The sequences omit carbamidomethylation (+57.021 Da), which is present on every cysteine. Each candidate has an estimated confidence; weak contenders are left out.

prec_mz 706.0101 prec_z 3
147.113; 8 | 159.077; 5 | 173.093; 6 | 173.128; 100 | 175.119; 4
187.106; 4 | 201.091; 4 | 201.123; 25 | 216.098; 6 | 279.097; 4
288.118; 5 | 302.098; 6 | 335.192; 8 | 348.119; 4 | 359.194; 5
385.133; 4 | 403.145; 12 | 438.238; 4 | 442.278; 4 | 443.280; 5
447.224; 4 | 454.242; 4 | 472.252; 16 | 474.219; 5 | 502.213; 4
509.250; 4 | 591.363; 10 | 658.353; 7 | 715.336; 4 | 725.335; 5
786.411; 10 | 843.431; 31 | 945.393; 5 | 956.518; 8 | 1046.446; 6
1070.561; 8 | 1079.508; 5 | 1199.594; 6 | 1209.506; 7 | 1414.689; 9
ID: TVTGEDVSQENLGGASVHSTK
Probability: 99%
Other possibilities: none found
Mods: none
Precursor mass error: +0.2 ppm
Explained intensity: 74%
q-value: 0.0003
Precursor neutral mass: 2115.008 Da
Residues whose order the peaks leave open: T1-V2, T3-G4, E5-V7, S8-Q9, G14-A15, S16-V17, S19-T20
Peak labels:
147.11: y(1)
159.08: int. TG
173.13: a(2)
187.11: int. VS
201.12: b(2)
216.10: int. SQ
288.12: int. TGE
302.10: int. GED
335.19: y(3)
359.19: b(4)
403.15: int. TGED
454.24: y(4)-H2O
472.25: y(4)
658.35: y(6)
786.41: y(8)
843.43: y(9)
956.52: y(10)
1070.56: y(11)
1199.59: y(12)
1414.69: y(14)

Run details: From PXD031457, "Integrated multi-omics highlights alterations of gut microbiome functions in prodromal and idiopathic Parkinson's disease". Experimental condition: organism: human gut metagenome; material: feces. Proteins were proteolysed with trypsin. Instrument used: Q Exactive HF.